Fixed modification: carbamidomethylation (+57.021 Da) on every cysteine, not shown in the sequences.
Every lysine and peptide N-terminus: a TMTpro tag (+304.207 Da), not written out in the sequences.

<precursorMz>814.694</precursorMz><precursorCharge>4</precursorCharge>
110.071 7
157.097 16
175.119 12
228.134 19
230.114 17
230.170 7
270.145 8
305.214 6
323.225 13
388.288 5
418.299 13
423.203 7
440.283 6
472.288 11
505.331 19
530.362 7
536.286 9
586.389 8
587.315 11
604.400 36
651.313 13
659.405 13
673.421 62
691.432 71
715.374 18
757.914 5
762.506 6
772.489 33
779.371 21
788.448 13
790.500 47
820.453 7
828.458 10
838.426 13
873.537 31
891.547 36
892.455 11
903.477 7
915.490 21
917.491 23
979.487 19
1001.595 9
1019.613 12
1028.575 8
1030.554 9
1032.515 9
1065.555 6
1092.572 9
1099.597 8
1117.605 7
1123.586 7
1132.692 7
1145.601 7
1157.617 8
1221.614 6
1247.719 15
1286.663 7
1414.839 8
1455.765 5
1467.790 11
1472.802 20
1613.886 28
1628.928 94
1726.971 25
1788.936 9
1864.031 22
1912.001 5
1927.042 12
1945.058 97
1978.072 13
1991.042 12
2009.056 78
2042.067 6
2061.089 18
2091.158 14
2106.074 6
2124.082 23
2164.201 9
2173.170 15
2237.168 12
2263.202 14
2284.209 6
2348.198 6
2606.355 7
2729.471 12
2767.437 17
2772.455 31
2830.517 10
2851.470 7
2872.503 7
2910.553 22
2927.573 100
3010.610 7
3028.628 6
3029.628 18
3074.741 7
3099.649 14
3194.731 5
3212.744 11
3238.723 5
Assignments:
  175.12 y1
  305.21 intact tag
  418.30 b1
  423.20 y3
  472.29 y4-CH4SO
  505.33 b2
  536.29 y4
  586.39 b3-H2O
  587.32 y5-CH4SO
  604.40 b3
  651.31 y5
  659.41 internal PKE
  673.42 b4-H2O
  691.43 b4
  715.37 y6-CH4SO
  762.51 a5
  772.49 b5-H2O
  779.37 y6
  788.45 internal PKEE
  790.50 b5
  828.46 y7-CH4SO
  873.54 b6-H2O
  891.55 b6
  892.46 y7
  915.49 y8-CH4SO
  917.49 internal PKEEE
  979.49 y8
  1001.60 b7-H2O
  1019.61 b7
  1028.58 y9-CH4SO
  1092.57 y9
  1132.69 b8
  1157.62 y10-CH4SO
  1221.61 y10
  1247.72 b9
  1286.66 y11-CH4SO
  1912.00 y13
  1945.06 y14-CH4SO
  1991.04 y14-H2O
  2009.06 y14
  2106.07 y15-H2O
  2124.08 y15
  2164.20 b14
  2173.17 y16-CH4SO
  2237.17 y16
  2348.20 y17-NH3
Matches:
* LSVSVTQLDPKEEELSLQDITM[Oxidation]R	firm
Molecular formula: C128[13C]14H241N31[15N]4O48S; Matched intensity: 54%; Bond coverage: 19 of 22; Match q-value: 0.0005; Protein: Actin-binding protein WASF1 (Wasf1, Q5BJU7); Location: 76-98; Observed mass: 3254.747 Da; Order not shown by the fragments: K11-E13, T21-M22

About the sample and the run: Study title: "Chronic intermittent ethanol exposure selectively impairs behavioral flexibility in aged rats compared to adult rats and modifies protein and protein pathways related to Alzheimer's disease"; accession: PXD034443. Sample organism: Rattus norvegicus. Sample details: material: hippocampus; time: young adult (8 weeks old at start); tmt mix: ethanol gavage and water gavage rats; fraction: 1. The enzyme used for digestion was trypsin. Tandem mass spectra were obtained on Q Exactive HF.